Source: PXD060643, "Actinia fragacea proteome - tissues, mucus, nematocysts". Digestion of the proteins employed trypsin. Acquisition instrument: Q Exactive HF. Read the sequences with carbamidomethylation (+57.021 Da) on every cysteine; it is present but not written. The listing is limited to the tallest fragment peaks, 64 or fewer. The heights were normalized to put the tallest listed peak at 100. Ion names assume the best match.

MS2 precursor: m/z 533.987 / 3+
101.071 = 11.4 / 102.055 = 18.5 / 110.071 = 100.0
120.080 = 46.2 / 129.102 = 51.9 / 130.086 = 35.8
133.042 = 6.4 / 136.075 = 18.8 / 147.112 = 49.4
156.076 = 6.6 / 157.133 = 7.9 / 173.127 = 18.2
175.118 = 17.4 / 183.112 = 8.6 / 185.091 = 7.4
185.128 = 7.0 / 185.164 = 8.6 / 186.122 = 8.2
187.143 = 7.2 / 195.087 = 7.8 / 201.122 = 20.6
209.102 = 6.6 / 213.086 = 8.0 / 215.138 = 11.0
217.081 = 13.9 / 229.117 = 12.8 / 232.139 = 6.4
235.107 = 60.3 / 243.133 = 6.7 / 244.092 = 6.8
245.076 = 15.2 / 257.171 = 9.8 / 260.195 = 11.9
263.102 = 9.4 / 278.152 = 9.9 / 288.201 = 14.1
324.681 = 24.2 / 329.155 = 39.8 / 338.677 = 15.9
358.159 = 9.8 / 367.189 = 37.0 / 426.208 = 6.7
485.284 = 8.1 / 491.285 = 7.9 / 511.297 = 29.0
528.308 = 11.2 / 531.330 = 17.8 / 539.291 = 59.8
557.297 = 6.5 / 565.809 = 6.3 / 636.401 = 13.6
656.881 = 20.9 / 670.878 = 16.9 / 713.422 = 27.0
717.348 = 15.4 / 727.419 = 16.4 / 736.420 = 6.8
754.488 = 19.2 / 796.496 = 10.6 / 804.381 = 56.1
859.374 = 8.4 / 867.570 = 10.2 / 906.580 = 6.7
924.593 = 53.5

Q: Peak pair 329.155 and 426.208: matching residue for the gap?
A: Observed difference: 97.053. Matching residue: proline (P). Residue mass: 97.053.

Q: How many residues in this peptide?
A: A total of 14 residues.

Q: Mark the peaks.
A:
147.112,y1
260.195,y2
187.143,y3++
754.488,y6
867.570,y7
924.593,y8
531.330,y9++
636.401,y11++
329.155,b3
426.208,b4
539.291,b5
338.677,b6++
367.189,b7++
565.809,b10++
670.878,b12++
727.419,b13++
129.102,y1-H2O
130.086,y1-NH3
156.076,b3-H2O++
557.297,b10-NH3++
511.297,a5
528.308,precursor-NH3+++
185.091,internal DP-CO
195.087,internal HG
213.086,internal DP
101.071,imm(Q)
110.071,imm(H)

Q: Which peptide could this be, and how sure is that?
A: GRDPLHGIQRPLLK
Confidence: confident

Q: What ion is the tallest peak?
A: Peak m/z 110.071 -> imm(H): the immonium ion of histidine.

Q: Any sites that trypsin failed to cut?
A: Count: 1. Location: after R2.